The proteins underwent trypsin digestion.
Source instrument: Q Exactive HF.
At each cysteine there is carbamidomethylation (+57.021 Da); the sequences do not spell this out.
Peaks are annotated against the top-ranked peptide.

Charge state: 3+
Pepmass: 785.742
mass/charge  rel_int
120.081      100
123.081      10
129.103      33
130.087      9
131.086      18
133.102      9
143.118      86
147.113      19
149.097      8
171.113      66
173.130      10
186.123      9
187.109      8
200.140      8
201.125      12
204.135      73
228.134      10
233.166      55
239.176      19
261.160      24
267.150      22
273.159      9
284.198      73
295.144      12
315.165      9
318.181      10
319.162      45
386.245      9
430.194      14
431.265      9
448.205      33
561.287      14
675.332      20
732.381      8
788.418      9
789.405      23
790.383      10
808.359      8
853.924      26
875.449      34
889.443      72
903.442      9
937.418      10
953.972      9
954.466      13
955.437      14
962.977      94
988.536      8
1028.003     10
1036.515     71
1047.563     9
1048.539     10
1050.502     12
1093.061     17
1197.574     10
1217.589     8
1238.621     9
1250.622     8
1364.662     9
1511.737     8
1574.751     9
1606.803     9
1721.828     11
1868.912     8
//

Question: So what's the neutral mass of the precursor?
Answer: Take the m/z, subtract 1.00728, multiply what remains by 3, and you get 2354.204 Da.

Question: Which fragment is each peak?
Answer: y1 +K 147.113, y2 +G 204.135, y3 +D 319.162, y4 +E 448.205, y5 +I 561.287, y6 +N 675.332, y7 +L 788.418, y8 +S 875.449, y9 +I 988.536, y13^2+ 732.381, y14^2+ +N 789.405, y15^2+ +E 853.924, y16^2+ +A 889.443, y17^2+ +F 962.977, y18^2+ +F 1036.515, y19^2+ +L 1093.061, b2 +GL 171.113, b3 +L 284.198, b4 +F 431.265, y1-H2O 129.103, y1-NH3 130.087, y2-H2O 186.123, y2-NH3 187.109, y4-H2O 430.194, y17-H2O^2+ 953.972, y17-NH3^2+ 954.466, y18-NH3^2+ 1028.003, a2 143.118, int IS-CO 173.130, int LN-CO 200.140, int IS 201.125, int LN 228.134, int LF-CO 233.166, int LF 261.160, int FF-CO 267.150, int FF 295.144, int SLN 315.165, Imm-F 120.081

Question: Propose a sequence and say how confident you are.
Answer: GLLFFAENGDRFISLNIEDGK (confidence 99%)

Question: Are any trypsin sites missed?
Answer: Yes, 1: after R11.

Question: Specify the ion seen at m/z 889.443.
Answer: The ion at m/z 889.443 is y16^2+, corresponding to the last 16 residues (AENGDRFISLNIEDGK), charge 2+.

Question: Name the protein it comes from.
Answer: Laminin subunit alpha-3 (LAMA3, Q16787), residues 2633 to 2653.